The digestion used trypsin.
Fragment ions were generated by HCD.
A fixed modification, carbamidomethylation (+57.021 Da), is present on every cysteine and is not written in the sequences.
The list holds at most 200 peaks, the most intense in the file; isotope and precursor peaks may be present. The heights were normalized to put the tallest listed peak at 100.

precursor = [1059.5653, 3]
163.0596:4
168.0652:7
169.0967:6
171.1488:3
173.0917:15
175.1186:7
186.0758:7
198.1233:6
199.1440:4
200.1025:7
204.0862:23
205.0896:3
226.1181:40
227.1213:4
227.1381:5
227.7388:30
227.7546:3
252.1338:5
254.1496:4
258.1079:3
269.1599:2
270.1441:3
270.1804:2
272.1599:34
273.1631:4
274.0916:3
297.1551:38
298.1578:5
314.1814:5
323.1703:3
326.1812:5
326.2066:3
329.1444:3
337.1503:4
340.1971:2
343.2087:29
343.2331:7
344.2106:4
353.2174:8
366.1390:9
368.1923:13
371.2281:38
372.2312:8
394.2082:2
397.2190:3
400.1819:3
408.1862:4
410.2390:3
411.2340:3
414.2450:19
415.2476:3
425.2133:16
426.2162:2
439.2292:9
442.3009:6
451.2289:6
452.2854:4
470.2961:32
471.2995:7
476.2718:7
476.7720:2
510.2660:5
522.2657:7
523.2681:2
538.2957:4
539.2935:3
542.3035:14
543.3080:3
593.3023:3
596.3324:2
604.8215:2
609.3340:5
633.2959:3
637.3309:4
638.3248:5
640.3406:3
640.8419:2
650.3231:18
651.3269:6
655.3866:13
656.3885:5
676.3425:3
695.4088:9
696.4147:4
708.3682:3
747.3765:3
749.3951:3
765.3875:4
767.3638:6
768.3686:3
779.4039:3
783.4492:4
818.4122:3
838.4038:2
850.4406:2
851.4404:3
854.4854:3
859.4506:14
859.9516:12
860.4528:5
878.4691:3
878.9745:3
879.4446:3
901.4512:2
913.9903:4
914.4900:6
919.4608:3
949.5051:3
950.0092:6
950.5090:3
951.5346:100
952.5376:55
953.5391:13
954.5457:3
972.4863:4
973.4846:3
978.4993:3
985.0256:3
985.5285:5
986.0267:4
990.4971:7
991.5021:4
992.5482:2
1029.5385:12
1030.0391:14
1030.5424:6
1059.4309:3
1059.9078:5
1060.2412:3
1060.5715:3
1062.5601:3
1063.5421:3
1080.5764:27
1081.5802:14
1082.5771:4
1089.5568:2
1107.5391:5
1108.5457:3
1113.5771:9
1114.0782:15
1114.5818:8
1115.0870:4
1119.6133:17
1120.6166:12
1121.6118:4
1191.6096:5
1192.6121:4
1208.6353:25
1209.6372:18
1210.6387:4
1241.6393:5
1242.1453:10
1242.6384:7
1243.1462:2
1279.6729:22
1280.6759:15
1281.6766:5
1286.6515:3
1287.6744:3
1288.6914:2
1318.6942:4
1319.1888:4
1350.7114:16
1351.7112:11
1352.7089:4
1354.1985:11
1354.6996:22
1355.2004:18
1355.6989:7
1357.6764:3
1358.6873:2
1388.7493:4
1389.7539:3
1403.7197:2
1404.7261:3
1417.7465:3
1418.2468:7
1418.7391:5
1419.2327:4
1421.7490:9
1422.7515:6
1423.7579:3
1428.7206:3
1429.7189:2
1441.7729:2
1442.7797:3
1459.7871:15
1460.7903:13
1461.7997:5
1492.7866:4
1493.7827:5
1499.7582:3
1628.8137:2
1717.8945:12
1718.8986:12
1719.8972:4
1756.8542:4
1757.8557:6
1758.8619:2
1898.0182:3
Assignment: TAVVVPQPQAQPATAPQAAAAQEPAQIQAPAR
ID confidence: secure, 99%
Theoretical neutral mass: 3175.6738 Da
Backbone bonds with an ion: 22 of 31
Marked peaks: 175.12 -> y1, 343.21 -> y3, 414.25 -> y4, 542.30 -> y5, 655.39 -> y6, 783.45 -> y7, 854.49 -> y8, 951.53 -> y9, 476.27 -> y9++, 1080.58 -> y10, 1208.64 -> y11, 604.82 -> y11++, 1279.67 -> y12, 640.34 -> y12++, 1350.71 -> y13, 1421.75 -> y14, 1492.79 -> y15, 1717.89 -> y17, 859.45 -> y17++, 1029.54 -> y21++, 1241.64 -> y25++, 1354.20 -> y27++, 1403.72 -> y28++, 173.09 -> b2, 272.16 -> b3, 371.23 -> b4, 470.30 -> b5, 695.41 -> b7, 1119.61 -> b11, 1388.75 -> b14, 1459.79 -> b15, 1898.02 -> b20, 326.18 -> y3-NH3, 397.22 -> y4-NH3, 1062.56 -> y10-H2O, 1063.54 -> y10-NH3, 1191.61 -> y11-NH3, 1404.73 -> y14-NH3, 850.44 -> y17-H2O++, 1493.78 -> y30-H2O++, 254.15 -> b3-H2O, 353.22 -> b4-H2O, 452.29 -> b5-H2O, 1441.77 -> b15-H2O, 343.23 -> a4, 442.30 -> a5, 169.10 -> PA internal, 171.15 -> VV-CO internal, 198.12 -> PQ-CO internal, 199.14 -> VV internal, 200.10 -> QA internal, 226.12 -> PQ internal, 252.13 -> PAT-H2O internal, 258.11 -> QE internal, 270.14 -> PAT internal, 270.18 -> AVV internal, 297.16 -> PQA internal, 323.17 -> PQP internal, 329.14 -> AQE internal, 368.19 -> AQPA internal, 400.18 -> AAQE internal, 410.24 -> PAQI internal, 425.21 -> QPQA internal, 439.23 -> PQAAA internal, 451.23 -> PQPQ internal, 510.27 -> PQAAAA internal, 522.27 -> PQPQA internal, 538.30 -> PAQIQ internal, 593.30 -> PQAQPA internal, 609.33 -> PAQIQA internal, 650.32 -> PQPQAQ internal, 227.12 -> PQ internal isotope, 273.16 -> b3 isotope, 298.16 -> PQA internal isotope, 344.21 -> y3 isotope, 372.23 -> b4 isotope, 415.25 -> y4 isotope, 426.22 -> QPQA internal isotope, 471.30 -> b5 isotope, 476.77 -> y9++ isotope, 523.27 -> PQPQA internal isotope, 543.31 -> y5 isotope, 640.84 -> y12++ isotope, 651.33 -> PQPQAQ internal isotope, 656.39 -> y6 isotope, 696.41 -> b7 isotope, 859.95 -> y17++ isotope, 860.45 -> y17++ 2nd isotope, 952.54 -> y9 isotope, 953.54 -> y9 2nd isotope, 954.55 -> y9 3rd isotope, 1030.04 -> y21++ isotope, 1030.54 -> y21++ 2nd isotope, 1081.58 -> y10 isotope, 1082.58 -> y10 2nd isotope, 1120.62 -> b11 isotope, 1121.61 -> b11 2nd isotope, 1192.61 -> y11-NH3 isotope, 1209.64 -> y11 isotope, 1210.64 -> y11 2nd isotope, 1242.15 -> y25++ isotope, 1242.64 -> y25++ 2nd isotope, 1243.15 -> y25++ 3rd isotope, 1280.68 -> y12 isotope, 1281.68 -> y12 2nd isotope, 1351.71 -> y13 isotope, 1352.71 -> y13 2nd isotope, 1354.70 -> y27++ isotope, 1355.20 -> y27++ 2nd isotope, 1355.70 -> y27++ 3rd isotope, 1389.75 -> b14 isotope, 1422.75 -> y14 isotope, 1423.76 -> y14 2nd isotope, 1442.78 -> b15-H2O isotope, 1460.79 -> b15 isotope, 1461.80 -> b15 2nd isotope, 1718.90 -> y17 isotope, 1719.90 -> y17 2nd isotope